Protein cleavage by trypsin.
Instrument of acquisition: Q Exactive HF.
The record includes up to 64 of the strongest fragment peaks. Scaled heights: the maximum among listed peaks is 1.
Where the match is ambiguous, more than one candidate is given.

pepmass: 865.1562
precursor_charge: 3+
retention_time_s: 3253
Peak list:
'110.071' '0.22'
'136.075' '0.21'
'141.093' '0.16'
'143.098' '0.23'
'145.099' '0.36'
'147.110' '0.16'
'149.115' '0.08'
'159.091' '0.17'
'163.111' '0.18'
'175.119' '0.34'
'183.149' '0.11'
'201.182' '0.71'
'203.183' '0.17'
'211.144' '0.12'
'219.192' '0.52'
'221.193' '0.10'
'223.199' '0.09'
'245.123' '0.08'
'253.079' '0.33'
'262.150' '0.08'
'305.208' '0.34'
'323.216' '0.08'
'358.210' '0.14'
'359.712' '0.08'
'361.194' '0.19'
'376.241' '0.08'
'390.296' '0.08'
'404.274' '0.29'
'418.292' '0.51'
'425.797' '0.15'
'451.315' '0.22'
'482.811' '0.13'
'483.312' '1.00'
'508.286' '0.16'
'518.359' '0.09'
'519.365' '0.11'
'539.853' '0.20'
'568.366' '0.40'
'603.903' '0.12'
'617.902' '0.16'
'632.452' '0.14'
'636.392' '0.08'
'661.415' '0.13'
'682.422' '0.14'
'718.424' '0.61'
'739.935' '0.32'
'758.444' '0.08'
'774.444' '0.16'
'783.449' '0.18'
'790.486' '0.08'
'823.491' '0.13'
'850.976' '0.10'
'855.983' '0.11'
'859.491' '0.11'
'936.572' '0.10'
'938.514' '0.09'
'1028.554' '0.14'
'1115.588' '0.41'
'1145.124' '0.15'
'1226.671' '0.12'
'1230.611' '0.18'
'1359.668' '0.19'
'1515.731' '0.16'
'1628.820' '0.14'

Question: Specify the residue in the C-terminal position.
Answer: Arginine, R.

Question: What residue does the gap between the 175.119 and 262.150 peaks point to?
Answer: Gap 87.031: serine (S), residue mass 87.032.

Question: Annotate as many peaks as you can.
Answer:
483.312: b3 2+
718.424: y6
418.292: b1
1115.588: y9
568.366: b5 2+
175.119: y1
739.935: b8 2+
136.075: imm Y
539.853: b4 2+
1359.668: y11
783.449: b9 2+
1230.611: y10
617.902: b6 2+
1515.731: y13
508.286: y4
774.444: b9-H2O 2+
425.797: b2 2+
1028.554: y8
358.210: int(FPI)
1628.820: y14
682.422: b7 2+
661.415: int(K(itraq8)DL)
211.144: int(PI)
855.983: b10-H2O 2+
183.149: int(PI-CO)
938.514: b11 2+
262.150: y2
390.296: a1
359.712: y6 2+
245.123: y2-NH3

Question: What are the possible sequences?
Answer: (itraq8)-IK(itraq8)DLGVEN(deam)SYFPIFVSR
Certainty: 99%